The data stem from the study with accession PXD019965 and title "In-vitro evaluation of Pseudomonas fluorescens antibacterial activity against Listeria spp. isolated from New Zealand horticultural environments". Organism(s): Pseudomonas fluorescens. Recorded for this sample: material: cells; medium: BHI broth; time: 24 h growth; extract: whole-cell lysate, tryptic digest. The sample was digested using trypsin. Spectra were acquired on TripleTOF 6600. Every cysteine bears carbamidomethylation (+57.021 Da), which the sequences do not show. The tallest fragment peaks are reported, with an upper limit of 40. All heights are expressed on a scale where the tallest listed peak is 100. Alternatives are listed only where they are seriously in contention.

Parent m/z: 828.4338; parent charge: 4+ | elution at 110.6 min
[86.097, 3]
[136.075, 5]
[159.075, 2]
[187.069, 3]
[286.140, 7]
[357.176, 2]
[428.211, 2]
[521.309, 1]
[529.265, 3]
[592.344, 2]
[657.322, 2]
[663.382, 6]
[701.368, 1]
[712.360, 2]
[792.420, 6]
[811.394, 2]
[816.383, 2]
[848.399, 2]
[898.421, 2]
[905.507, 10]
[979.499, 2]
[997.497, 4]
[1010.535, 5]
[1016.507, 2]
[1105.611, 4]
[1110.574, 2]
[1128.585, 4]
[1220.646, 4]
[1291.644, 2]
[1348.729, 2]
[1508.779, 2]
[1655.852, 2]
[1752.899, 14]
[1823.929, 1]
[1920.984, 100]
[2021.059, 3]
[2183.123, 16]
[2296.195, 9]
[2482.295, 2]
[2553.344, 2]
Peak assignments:
* 86.097 = imm. L/I
* 136.075 = imm. Y
* 159.075 = a2
* 187.069 = b2
* 286.140 = b3
* 357.176 = b4
* 428.211 = b5
* 521.309 = y5
* 529.265 = b6
* 592.344 = y6
* 657.322 = b8
* 663.382 = y7
* 792.420 = y8
* 811.394 = b10-H2O
* 898.421 = b11-H2O
* 905.507 = y9
* 997.497 = b12-H2O
* 1010.535 = y19^2
* 1105.611 = y11
* 1110.574 = b13-H2O
* 1128.585 = b13
* 1220.646 = y12
* 1291.644 = b14
* 1348.729 = y13
* 1508.779 = y14
* 1655.852 = b18
* 1752.899 = y16
* 1823.929 = y17
* 1920.984 = y18
* 2183.123 = y20
* 2296.195 = y21
* 2482.295 = y23
* 2553.344 = y24
Leading candidate: DAVAATGATASVIYVPAPFCKDSILEAAFGGIK
Confidence: 0.99
Mods: only the fixed ones; Precursor mass error: +3.2 ppm; Intensity explained: 95%; Bond coverage: 24 of 32; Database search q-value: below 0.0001; Species: Pseudomonas fluorescens; Residues the ladder does not order: D1-A2, G7-A8, S11-V12, S23-I24, F29-K33